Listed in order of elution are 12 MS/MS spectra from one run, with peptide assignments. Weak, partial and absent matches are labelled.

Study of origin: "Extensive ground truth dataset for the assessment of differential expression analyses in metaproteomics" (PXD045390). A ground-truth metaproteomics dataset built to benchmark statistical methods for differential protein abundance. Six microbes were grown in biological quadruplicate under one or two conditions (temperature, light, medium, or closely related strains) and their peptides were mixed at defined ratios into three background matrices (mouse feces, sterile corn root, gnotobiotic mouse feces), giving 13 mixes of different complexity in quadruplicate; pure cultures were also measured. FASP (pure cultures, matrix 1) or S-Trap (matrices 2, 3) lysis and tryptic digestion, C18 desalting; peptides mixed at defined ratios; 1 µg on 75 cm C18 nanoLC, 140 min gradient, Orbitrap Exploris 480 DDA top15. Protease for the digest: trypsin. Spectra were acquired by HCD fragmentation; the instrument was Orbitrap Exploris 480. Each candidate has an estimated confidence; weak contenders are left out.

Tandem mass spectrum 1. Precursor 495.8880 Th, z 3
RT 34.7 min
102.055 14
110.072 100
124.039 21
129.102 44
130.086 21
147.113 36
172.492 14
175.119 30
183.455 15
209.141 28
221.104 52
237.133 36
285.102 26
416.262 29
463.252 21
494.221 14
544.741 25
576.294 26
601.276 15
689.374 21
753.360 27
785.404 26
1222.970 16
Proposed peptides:
1. M(ox)HITGGC(cam)HC(cam)GAIR (99%)
Chemical formula: C58H96N22O18S3
Peak annotations: 175.119 y1; 416.262 y4; 576.294 y5; 494.221 y9++; 544.741 y10++; 285.102 b2; 221.104 b2-CH4SO; 110.072 imm H

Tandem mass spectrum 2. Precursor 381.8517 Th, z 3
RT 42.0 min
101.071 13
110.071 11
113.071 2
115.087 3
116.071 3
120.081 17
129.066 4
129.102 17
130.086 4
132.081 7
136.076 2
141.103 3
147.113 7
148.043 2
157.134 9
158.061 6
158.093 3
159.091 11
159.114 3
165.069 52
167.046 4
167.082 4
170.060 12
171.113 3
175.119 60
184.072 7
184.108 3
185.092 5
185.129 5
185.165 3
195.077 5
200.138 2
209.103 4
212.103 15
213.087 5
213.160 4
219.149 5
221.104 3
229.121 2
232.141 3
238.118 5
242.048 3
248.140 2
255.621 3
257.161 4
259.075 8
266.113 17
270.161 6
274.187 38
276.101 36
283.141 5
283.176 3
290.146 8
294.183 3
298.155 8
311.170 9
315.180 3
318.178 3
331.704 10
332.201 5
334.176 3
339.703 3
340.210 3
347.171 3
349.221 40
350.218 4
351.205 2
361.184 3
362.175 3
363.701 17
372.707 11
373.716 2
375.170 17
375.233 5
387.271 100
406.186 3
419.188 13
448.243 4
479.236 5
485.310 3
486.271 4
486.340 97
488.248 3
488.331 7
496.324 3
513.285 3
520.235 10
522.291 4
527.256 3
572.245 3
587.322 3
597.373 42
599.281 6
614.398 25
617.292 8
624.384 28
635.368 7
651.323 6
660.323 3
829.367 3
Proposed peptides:
1. WKPDPTEDR (90%)
Chemical formula: C50H74N14O17
Peak annotations: 175.119 y1; 290.146 y2; 419.188 y3; 520.235 y4; 617.292 y5; 829.367 y7; 479.236 y8++; 315.180 b2; 158.093 b2++; 527.256 b4; 599.281 y5-H2O; 406.186 y7-H2O++; 298.155 b2-NH3; 255.621 b4-NH3++; 159.091 imm W

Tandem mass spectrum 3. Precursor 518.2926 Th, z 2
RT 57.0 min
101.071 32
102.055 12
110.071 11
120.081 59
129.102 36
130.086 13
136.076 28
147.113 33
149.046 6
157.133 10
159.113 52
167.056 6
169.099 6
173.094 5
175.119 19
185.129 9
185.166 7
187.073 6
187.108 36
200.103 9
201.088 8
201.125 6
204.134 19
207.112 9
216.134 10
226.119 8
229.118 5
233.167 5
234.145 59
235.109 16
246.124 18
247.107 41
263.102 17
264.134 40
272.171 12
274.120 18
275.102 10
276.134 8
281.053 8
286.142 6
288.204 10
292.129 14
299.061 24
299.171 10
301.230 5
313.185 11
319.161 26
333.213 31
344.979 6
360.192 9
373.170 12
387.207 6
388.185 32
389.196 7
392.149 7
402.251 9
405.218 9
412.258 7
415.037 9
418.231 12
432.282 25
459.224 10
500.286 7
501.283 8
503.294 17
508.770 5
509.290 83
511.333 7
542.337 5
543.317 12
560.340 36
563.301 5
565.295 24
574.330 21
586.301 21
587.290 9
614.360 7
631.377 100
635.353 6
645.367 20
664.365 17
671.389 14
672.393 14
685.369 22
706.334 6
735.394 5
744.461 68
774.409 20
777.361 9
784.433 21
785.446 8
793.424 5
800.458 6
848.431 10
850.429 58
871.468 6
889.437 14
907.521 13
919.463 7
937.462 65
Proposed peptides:
1. QYLAQVVSK (99%)
Chemical formula: C47H78N12O14
Peak annotations: 147.113 y1; 234.145 y2; 333.213 y3; 432.282 y4; 560.340 y5; 631.377 y6; 744.461 y7; 907.521 y8; 292.129 b2; 405.218 b3; 129.102 y1-H2O; 130.086 y1-NH3; 216.134 y2-H2O; 543.317 y5-NH3; 274.120 b2-H2O; 275.102 b2-NH3; 388.185 b3-NH3; 459.224 b4-NH3; 586.301 b5-H2O; 685.369 b6-H2O; 784.433 b7-H2O; 871.468 b8-H2O; 101.071 a1; 264.134 a2; 509.290 precursor-H2O++; 157.133 int(LA-CO); 159.113 int(VS-CO); 169.099 int(VS-H2O); 185.129 int(LA); 187.108 int(VS); 200.103 int(AQ); 299.171 int(AQV); 313.185 int(LAQ); 412.258 int(LAQV); 136.076 imm Y

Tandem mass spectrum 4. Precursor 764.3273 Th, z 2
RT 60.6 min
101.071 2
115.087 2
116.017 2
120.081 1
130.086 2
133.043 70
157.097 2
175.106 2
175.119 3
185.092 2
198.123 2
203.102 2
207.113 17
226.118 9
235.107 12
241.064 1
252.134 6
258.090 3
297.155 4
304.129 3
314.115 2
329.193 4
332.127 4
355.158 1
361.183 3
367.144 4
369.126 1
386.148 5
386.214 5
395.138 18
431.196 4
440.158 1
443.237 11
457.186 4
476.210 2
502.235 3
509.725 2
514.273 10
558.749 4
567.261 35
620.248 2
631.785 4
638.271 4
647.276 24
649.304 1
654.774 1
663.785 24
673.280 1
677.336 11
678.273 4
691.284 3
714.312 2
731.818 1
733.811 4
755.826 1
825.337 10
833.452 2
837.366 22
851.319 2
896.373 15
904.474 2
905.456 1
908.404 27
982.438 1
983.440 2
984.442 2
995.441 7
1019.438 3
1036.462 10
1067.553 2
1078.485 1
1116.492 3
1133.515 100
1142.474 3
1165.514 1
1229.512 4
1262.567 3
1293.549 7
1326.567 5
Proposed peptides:
1. SFC(cam)PQAC(cam)YAGGPGR (99%)
Chemical formula: C64H94N20O20S2
Peak annotations: 175.119 y1; 329.193 y3; 386.214 y4; 443.237 y5; 514.273 y6; 677.336 y7; 837.366 y8; 908.404 y9; 1036.462 y10; 1133.515 y11; 567.261 y11++; 1293.549 y12; 647.276 y12++; 235.107 b2; 395.138 b3; 620.248 b5; 691.284 b6; 851.319 b7; 1019.438 y10-NH3; 1116.492 y11-NH3; 558.749 y11-NH3++; 673.280 b6-H2O; 207.113 a2; 367.144 a3; 198.123 int(PQ-CO); 226.118 int(PQ); 258.090 int(C(cam)P); 297.155 int(PQA); 386.148 int(C(cam)PQ); 457.186 int(C(cam)PQA); 101.071 imm Q; 120.081 imm F; 133.043 imm C(cam)
Looks chimeric with: TTPSM(ox)VAFSDDGER/2 at m/z 764.83, with 203.102 b2; 361.183 y3; 476.210 y4; 678.273 y6; 825.337 y7; 896.373 y8; 995.441 y9; 1142.474 y10; 1229.512 y11; 1326.567 y12

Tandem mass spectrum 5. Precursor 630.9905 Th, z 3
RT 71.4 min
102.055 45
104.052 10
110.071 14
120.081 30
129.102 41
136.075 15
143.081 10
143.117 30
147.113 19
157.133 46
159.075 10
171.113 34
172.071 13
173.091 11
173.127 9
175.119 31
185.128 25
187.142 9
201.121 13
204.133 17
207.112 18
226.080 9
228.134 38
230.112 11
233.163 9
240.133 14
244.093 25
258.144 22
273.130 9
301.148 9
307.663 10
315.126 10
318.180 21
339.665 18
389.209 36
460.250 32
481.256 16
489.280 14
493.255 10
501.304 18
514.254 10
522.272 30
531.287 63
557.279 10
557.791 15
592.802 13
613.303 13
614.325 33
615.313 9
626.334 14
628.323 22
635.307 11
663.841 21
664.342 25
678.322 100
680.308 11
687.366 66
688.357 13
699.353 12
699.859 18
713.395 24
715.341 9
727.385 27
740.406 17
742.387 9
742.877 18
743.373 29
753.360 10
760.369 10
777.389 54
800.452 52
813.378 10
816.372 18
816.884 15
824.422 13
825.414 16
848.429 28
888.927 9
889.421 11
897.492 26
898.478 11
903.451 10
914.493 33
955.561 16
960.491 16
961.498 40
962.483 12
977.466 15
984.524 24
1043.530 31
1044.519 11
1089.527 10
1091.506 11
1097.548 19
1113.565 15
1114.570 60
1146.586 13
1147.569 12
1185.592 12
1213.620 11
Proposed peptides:
1. KATTVGEINEAVM(ox)AAANGK (99%)
Chemical formula: C78H135N23O29S
Peak annotations: 147.113 y1; 204.133 y2; 318.180 y3; 389.209 y4; 460.250 y5; 531.287 y6; 678.322 y7; 339.665 y7++; 777.389 y8; 848.429 y9; 977.466 y10; 1091.506 y11; 501.304 b5; 687.366 b7; 800.452 b8; 914.493 b9; 1043.530 b10; 522.272 b10++; 1114.570 b11; 557.791 b11++; 129.102 y1-H2O; 301.148 y3-NH3; 514.254 y6-NH3; 614.325 y7-CH4SO; 307.663 y7-CH4SO++; 713.395 y8-CH4SO; 760.369 y8-NH3; 1097.548 b11-NH3; 742.877 b15-H2O++; 743.373 b15-NH3++; 143.081 int(AA); 143.117 int(AV-CO); 171.113 int(AV); 172.071 int(NG); 173.091 int(AT); 173.127 int(TV-CO); 201.121 int(TV); 226.080 int(NE-H2O); 228.134 int(IN); 240.133 int(TVG-H2O); 244.093 int(NE); 258.144 int(TVG); 102.055 imm E; 104.052 imm M

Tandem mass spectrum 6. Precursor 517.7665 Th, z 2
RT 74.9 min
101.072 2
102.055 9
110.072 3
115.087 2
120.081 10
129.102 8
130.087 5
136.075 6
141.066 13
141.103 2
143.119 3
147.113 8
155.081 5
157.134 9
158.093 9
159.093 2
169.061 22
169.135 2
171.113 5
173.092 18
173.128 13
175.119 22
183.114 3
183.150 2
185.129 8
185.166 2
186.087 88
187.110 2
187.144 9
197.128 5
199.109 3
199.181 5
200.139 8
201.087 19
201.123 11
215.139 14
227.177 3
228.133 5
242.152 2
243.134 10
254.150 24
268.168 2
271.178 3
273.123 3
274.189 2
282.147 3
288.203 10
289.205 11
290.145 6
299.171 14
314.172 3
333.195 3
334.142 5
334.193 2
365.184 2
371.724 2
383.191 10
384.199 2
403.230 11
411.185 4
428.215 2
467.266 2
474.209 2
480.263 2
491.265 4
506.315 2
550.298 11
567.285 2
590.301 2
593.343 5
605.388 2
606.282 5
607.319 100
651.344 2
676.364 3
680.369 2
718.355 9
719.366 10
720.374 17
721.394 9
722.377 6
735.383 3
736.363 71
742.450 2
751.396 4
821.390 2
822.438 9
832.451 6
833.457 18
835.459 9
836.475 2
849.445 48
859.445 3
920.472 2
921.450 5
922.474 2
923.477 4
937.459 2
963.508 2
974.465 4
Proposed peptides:
1. ANLEGFIDR (65%)
2. ANLEGFLDR (30%)
Peak annotations under the best match: 175.119 y1; 290.145 y2; 403.230 y3; 550.298 y4; 607.319 y5; 736.363 y6; 849.445 y7; 186.087 b2; 299.171 b3; 428.215 b4; 273.123 y2-NH3; 718.355 y6-H2O; 169.061 b2-NH3; 282.147 b3-NH3; 411.185 b4-NH3; 158.093 a2; 271.178 a3; 200.139 int(NL-CO); 215.139 int(LE-CO); 228.133 int(NL); 243.134 int(LE); 334.142 int(EGF); 102.055 imm E; 120.081 imm F

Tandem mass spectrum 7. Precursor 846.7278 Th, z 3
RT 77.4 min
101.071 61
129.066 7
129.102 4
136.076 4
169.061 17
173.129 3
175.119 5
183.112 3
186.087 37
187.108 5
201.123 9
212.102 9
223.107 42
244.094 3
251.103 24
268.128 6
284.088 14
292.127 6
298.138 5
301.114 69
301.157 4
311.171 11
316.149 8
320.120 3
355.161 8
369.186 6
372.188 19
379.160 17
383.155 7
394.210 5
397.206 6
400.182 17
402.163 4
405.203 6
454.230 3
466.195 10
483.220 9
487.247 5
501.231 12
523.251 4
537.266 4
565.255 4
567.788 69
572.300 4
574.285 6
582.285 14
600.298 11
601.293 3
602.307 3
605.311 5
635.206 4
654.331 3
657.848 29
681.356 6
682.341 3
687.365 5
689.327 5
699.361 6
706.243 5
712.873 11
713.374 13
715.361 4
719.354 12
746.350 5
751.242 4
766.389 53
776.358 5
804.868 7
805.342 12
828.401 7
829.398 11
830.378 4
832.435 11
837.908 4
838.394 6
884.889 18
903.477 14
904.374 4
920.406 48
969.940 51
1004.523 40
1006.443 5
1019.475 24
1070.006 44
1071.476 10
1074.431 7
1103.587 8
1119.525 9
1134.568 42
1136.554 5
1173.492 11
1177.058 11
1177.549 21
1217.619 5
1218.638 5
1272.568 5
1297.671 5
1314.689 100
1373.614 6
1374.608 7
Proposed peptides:
1. GQDVTVVAC(cam)GSQSDPRDPSYFPR (99%)
Chemical formula: C107H164N32O38S
Peak annotations: 175.119 y1; 766.389 y6; 1134.568 y9; 567.788 y9++; 776.358 y13++; 804.868 y14++; 884.889 y15++; 920.406 y16++; 969.940 y17++; 1019.475 y18++; 1070.006 y19++; 1119.525 y20++; 186.087 b2; 301.114 b3; 400.182 b4; 501.231 b5; 600.298 b6; 699.361 b7; 169.061 b2-NH3; 284.088 b3-NH3; 383.155 b4-NH3; 483.220 b5-H2O; 582.285 b6-H2O; 681.356 b7-H2O; 682.341 b7-NH3; 372.188 a4; 572.300 a6; 173.129 int(VT-CO); 183.112 int(VT-H2O); 201.123 int(VT); 244.094 int(QD); 298.138 int(DVT-H2O); 316.149 int(DVT); 369.186 int(DPR); 101.071 imm Q; 136.076 imm Y
Looks chimeric with: SYQPNVTAINSIEEK/2 at m/z 846.92, with 251.103 b2; 379.160 b3; 605.311 y5; 689.327 b6; 719.354 y6; 832.435 y7; 903.477 y8; 1004.523 y9; 1103.587 y10; 1314.689 y12

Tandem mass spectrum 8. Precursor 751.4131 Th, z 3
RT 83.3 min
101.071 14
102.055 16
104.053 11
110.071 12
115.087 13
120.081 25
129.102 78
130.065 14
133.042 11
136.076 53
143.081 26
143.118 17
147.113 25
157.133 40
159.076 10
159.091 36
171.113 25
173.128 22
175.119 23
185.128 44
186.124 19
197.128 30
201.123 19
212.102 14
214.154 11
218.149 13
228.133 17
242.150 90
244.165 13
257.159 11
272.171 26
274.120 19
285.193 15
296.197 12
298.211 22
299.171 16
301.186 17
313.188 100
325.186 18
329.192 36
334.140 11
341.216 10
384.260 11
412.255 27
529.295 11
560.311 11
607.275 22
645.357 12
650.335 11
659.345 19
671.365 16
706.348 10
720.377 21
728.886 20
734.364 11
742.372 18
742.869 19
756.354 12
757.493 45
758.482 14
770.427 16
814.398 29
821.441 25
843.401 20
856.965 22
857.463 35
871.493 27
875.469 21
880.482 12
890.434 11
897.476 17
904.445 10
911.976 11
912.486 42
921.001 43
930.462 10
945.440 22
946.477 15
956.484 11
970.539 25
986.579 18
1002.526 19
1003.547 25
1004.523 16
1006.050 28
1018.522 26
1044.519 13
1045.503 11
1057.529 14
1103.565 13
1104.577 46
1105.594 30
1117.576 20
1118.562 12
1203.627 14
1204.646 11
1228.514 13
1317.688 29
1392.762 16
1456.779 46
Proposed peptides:
1. AAVAVQAGKPLEVM(ox)TVQLEGPK (99%)
Chemical formula: C99H170N26O31S
Peak annotations: 147.113 y1; 244.165 y2; 301.186 y3; 671.365 y6; 770.427 y7; 871.493 y8; 1018.522 y9; 1117.576 y10; 1456.779 y13; 728.886 y13++; 821.441 y15++; 856.965 y16++; 921.001 y17++; 970.539 y18++; 1006.050 y19++; 143.081 b2; 242.150 b3; 313.188 b4; 412.255 b5; 129.102 y1-H2O; 720.377 y13-NH3++; 911.976 y17-H2O++; 912.486 y17-NH3++; 115.087 a2; 214.154 a3; 285.193 a4; 384.260 a5; 257.159 int(AGK); 299.171 int(AVQ); 341.216 int(VQL); 101.071 imm Q; 102.055 imm E; 104.053 imm M; 857.463 y16++ M+1

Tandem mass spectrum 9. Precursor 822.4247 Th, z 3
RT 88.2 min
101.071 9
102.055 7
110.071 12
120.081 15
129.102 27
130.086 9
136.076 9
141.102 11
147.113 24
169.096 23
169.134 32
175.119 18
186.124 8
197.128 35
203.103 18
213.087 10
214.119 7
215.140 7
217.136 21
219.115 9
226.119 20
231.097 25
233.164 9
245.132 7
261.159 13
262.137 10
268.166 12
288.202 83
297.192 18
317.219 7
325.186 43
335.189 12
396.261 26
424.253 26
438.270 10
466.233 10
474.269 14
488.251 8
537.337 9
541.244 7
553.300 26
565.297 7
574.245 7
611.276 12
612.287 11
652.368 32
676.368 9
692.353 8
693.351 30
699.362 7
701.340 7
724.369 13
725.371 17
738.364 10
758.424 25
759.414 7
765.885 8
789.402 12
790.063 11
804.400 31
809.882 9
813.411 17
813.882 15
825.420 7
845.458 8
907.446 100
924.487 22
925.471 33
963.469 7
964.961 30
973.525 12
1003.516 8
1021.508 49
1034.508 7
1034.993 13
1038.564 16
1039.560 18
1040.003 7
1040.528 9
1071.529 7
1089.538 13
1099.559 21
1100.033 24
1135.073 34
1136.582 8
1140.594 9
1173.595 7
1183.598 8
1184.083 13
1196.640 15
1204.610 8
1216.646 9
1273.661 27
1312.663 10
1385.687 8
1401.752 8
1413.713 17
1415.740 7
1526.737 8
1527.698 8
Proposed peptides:
1. VPAGVLDPVSSRPVAEAAC(cam)DADIR (90%)
Chemical formula: C104H173N31O36S
Peak annotations: 175.119 y1; 288.202 y2; 474.269 y4; 765.885 y14++; 907.446 y17++; 964.961 y18++; 1021.508 y19++; 1099.559 y21++; 1135.073 y22++; 1183.598 y23++; 789.402 y23+++; 197.128 b2; 268.166 b3; 325.186 b4; 424.253 b5; 537.337 b6; 652.368 b7; 1089.538 b22++; 169.134 a2; 297.192 a4; 396.261 a5; 226.119 int(PAG); 438.270 int(PAGVL); 553.300 int(PAGVLD); 102.055 imm E

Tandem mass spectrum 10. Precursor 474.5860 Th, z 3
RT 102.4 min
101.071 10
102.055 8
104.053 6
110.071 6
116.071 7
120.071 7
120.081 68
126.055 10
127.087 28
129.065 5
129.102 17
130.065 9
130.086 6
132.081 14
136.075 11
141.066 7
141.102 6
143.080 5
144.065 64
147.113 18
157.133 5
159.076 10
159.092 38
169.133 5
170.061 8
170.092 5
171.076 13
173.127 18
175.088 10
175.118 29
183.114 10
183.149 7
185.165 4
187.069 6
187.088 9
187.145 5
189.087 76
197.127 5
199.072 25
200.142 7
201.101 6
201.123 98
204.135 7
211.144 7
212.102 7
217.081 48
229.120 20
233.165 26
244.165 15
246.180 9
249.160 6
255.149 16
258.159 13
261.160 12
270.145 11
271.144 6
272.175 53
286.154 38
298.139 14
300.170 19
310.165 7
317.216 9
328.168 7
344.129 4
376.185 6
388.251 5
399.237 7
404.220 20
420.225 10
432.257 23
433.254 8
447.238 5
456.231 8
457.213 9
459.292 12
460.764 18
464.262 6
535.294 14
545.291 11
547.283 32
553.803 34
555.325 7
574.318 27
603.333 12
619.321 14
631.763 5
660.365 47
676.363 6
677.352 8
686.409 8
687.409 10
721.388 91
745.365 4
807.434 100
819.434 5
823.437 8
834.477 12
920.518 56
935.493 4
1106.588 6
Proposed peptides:
1. DTVWLFLDKER (99%)
Chemical formula: C66H100N16O19
Peak annotations: 175.118 y1; 432.257 y3; 547.283 y4; 660.365 y5; 807.434 y6; 404.220 y6++; 920.518 y7; 460.764 y7++; 1106.588 y8; 553.803 y8++; 603.333 y9++; 217.081 b2; 286.154 y2-H2O; 545.291 y8-NH3++; 199.072 b2-H2O; 298.139 b3-H2O; 189.087 a2; 173.127 int(TV-CO); 183.114 int(TV-H2O); 201.123 int(TV); 233.165 int(LF-CO); 261.160 int(LF); 272.175 int(WL-CO); 300.170 int(WL); 399.237 int(VWL); 447.238 int(WLF); 102.055 imm E; 120.081 imm F; 159.092 imm W
Looks chimeric with: DLFDAAGLK/2 at m/z 475.25, with 147.113 y1; 317.216 y3; 376.185 b3; 459.292 y5; 574.318 y6; 721.388 y7

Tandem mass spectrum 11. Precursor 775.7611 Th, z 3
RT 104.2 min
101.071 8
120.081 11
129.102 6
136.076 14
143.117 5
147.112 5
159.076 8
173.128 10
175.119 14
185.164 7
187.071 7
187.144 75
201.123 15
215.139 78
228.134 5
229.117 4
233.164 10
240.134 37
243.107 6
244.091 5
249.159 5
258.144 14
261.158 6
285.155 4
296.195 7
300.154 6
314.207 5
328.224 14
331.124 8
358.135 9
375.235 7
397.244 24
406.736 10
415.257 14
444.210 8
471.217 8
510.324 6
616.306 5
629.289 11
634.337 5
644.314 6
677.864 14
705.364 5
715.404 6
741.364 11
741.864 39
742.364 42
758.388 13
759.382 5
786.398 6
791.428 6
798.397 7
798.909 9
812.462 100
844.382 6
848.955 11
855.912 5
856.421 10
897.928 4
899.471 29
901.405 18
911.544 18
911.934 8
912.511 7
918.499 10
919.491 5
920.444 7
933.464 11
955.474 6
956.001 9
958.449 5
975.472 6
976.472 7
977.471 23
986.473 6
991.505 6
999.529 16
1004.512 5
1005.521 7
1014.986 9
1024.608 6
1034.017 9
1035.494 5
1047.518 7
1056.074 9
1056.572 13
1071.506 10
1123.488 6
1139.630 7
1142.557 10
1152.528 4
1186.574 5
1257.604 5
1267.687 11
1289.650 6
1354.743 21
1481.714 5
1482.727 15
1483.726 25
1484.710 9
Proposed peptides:
1. TLLSITDNISGADIVPPKDTVR (99%)
Chemical formula: C101H173N27O35
Peak annotations: 175.119 y1; 375.235 y3; 715.404 y6; 812.462 y7; 406.736 y7++; 911.544 y8; 1024.608 y9; 1139.630 y10; 1267.687 y12; 1354.743 y13; 677.864 y13++; 791.428 y15++; 848.955 y16++; 899.471 y17++; 956.001 y18++; 999.529 y19++; 1056.074 y20++; 215.139 b2; 328.224 b3; 415.257 b4; 918.499 b18++; 397.244 b4-H2O; 510.324 b5-H2O; 187.144 a2; 173.128 int(LS-CO); 201.123 int(LS); 228.134 int(NI); 229.117 int(DI); 240.134 int(ISG-H2O); 244.091 int(GAD); 258.144 int(ISG); 296.195 int(LLS-H2O); 314.207 int(LLS); 331.124 int(TDN); 444.210 int(ITDN); 1056.572 y20++ M+1
Looks chimeric with: EGIYATATHELAGLGGDSQFYK/3 at m/z 776.71, with 147.112 y1; 187.071 b2; 300.154 b3; 844.382 y7; 901.405 y8; 1071.506 y10; 1186.574 b11; 1257.604 b12

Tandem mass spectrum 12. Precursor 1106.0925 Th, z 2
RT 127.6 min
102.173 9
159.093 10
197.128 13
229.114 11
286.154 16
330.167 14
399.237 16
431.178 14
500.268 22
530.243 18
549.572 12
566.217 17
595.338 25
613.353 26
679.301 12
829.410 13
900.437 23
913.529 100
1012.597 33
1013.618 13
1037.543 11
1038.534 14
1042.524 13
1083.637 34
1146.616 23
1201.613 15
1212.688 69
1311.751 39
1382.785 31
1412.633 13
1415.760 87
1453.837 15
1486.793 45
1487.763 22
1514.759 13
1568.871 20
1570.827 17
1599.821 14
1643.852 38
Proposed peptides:
1. VTAEEIDAAVEAVPSEVLGALK (90%)
Chemical formula: C97H163N23O35
Peak annotations: 913.529 y9; 1012.597 y10; 1083.637 y11; 1212.688 y12; 1311.751 y13; 1382.785 y14; 1453.837 y15; 1568.871 y16; 530.243 b5; 900.437 b9; 197.128 int(VP); 431.178 int(TAEE)